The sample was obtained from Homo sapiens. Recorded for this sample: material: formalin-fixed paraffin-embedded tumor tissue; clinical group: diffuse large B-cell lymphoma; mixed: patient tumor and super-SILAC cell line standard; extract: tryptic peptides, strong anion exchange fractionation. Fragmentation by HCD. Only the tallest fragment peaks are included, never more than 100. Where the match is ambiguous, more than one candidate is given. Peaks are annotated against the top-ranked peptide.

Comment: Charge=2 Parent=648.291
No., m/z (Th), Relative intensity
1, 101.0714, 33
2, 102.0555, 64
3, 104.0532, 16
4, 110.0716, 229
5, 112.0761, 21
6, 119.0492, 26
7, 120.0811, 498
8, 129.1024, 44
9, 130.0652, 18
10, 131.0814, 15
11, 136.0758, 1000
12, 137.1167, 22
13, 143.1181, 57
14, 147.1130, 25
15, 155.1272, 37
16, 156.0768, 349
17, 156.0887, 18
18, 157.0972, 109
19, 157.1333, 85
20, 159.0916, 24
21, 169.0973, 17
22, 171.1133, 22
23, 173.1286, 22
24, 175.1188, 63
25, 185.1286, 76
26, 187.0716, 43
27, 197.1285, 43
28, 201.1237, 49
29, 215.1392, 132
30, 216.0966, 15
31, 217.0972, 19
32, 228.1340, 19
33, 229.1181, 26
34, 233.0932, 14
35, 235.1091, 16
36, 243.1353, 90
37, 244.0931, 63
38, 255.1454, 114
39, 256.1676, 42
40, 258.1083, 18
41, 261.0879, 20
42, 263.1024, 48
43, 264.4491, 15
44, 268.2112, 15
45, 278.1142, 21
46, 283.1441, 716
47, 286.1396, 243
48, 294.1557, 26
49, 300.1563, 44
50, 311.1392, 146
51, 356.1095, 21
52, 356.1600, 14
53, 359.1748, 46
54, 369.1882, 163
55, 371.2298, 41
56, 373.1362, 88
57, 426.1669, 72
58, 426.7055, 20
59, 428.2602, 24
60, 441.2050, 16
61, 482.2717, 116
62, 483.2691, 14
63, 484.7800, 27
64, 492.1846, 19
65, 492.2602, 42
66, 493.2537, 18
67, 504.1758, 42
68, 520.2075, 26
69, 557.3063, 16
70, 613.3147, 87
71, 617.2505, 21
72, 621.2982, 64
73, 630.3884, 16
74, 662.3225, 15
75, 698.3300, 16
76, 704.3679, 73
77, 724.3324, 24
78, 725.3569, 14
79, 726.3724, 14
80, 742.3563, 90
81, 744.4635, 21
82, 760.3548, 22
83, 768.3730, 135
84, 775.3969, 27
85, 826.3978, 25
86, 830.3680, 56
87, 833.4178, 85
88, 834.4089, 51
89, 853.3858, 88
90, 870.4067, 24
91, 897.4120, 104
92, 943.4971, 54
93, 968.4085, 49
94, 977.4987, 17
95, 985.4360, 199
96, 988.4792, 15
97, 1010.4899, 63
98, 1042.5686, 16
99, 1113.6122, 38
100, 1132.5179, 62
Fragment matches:
101.0714 → Q immonium
102.0555 → E immonium
104.0532 → M immonium
110.0716 → H immonium
120.0811 → F immonium
136.0758 → Y immonium
156.0768 → y1
216.0966 → internal DQ-CO
228.1340 → internal LN
235.1091 → internal FD-CO
244.0931 → internal DQ
255.1454 → y2
258.1083 → internal QE
263.1024 → internal FD
283.1441 → a2
311.1392 → b2
359.1748 → internal MLN
369.1882 → y3
373.1362 → internal DQE
426.1669 → b3
426.7055 → y7-H2O^2+
482.2717 → y4
504.1758 → internal DQEM
520.2075 → internal FDQE
613.3147 → y5
742.3563 → y6
853.3858 → y7-NH3
870.4067 → y7
968.4085 → y8-NH3
985.4360 → y8
1132.5179 → y9
Proposed peptide: YFDQEMLNVH [firm, 99%]
Modifications: none | Chemical formula: C58H82N14O18S | Calculated monoisotopic mass: 1294.5652 Da | Share of listed intensity explained: 62% | Cleavages seen: 9 of 9 | Measured neutral mass: 1294.567 Da | Order not shown by the fragments: none